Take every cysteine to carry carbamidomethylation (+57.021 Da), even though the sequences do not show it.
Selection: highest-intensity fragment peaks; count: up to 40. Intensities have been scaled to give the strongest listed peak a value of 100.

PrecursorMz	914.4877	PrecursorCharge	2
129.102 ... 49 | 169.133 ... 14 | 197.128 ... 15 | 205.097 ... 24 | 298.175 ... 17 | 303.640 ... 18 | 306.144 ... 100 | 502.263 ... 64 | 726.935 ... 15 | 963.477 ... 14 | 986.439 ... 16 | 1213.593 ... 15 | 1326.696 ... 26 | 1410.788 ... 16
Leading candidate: VKPGDAFQGLAELPVTW (prob. 60%)
Measured neutral mass: 1826.961 Da
Fragment ions: 169.133 [internal PV-CO] | 197.128 [internal PV] | 205.097 [y1] | 298.175 [internal PVT] | 306.144 [y2] | 502.263 [y4] | 1326.696 [b13]

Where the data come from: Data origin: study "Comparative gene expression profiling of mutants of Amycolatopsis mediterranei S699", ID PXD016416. The origin of the sample is Amycolatopsis mediterranei S699. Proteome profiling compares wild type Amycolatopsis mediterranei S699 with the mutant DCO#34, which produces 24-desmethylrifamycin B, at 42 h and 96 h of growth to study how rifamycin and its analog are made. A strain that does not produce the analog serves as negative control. Recorded for this sample: material: cells. Digestion protease: trypsin. Spectra were acquired on Q Exactive.